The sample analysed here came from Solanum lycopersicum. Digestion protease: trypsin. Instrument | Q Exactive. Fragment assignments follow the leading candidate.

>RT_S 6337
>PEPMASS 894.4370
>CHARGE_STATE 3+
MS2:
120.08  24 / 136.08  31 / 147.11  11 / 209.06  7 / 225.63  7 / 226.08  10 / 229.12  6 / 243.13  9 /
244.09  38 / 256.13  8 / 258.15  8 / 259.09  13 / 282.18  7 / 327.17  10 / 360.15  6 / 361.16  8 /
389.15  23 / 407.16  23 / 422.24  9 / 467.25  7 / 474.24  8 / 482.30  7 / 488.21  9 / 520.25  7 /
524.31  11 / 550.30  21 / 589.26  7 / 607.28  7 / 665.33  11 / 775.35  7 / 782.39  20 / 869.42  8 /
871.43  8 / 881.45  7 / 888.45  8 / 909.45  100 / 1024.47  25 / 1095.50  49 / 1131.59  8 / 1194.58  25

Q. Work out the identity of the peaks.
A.
y1 +K	147.11
y3 +FQ	422.24
y4 +Q	550.30
y5 +D	665.33
y7 +PF	909.45
y8 +D	1024.47
y10 +VA	1194.58
b2 +EN	244.09
b3 +Y	407.16
b4 +I	520.25
b5 +S	607.28
b7 +PA	775.35
b8 +L	888.45
y2-NH3	258.15
b2-H2O	226.08
b3-H2O	389.15
b5-H2O	589.26
internal EV	229.12
internal LE	243.13
internal SPA	256.13
internal EE	259.09
internal PAL	282.18
internal DPF	360.15
internal PFDQ	488.21
internal PALLE	524.31
imm F	120.08
imm Y	136.08

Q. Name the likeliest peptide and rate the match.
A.
- ENYISPALLEEEVVADPFDQFQK, 0.99

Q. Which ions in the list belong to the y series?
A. y1, y3, y4, y5, y7, y8 and y10.